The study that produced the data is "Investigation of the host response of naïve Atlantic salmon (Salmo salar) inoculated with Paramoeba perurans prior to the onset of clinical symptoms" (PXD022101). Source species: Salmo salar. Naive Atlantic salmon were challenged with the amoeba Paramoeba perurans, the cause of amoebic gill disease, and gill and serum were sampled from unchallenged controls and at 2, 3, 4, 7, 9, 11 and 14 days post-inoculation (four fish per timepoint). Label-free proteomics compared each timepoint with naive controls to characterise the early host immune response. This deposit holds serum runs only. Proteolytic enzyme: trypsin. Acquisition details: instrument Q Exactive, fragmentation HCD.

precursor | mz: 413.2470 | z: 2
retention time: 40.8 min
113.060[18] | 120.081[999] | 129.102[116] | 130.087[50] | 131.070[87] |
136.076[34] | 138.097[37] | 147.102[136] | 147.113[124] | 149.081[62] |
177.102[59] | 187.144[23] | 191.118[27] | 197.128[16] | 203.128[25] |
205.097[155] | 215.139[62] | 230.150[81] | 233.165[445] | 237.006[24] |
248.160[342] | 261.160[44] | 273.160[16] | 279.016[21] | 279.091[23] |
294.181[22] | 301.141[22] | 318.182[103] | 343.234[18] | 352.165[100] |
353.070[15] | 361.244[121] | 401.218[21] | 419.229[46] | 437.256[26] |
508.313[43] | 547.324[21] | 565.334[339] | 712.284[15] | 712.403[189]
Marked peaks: 147.113 [y1 +K] | 248.160 [y2 +T] | 361.244 [y3 +L] | 508.313 [y4 +F] | 565.334 [y5 +G] | 712.403 [y6 +F] | 261.160 [b2 +LF] | 318.182 [b3 +G] | 129.102 [y1-H2O] | 130.087 [y1-NH3] | 230.150 [y2-H2O] | 343.234 [y3-H2O] | 547.324 [y5-H2O] | 233.165 [a2] | 177.102 [int(FG-CO)] | 187.144 [int(LT-CO)] | 197.128 [int(LT-H2O)] | 205.097 [int(FG)] | 215.139 [int(LT)] | 352.165 [int(FGF)] | 419.229 [int(GFLT)] | 120.081 [F immonium]
Likeliest peptide: LFGFLTK
Confidence: 0.99
Calculated monoisotopic mass: 824.4796 Da | Precursor mass error: -0.2 ppm | Bond coverage: 6 of 6 | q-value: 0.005 | Precursor neutral mass: 824.479 Da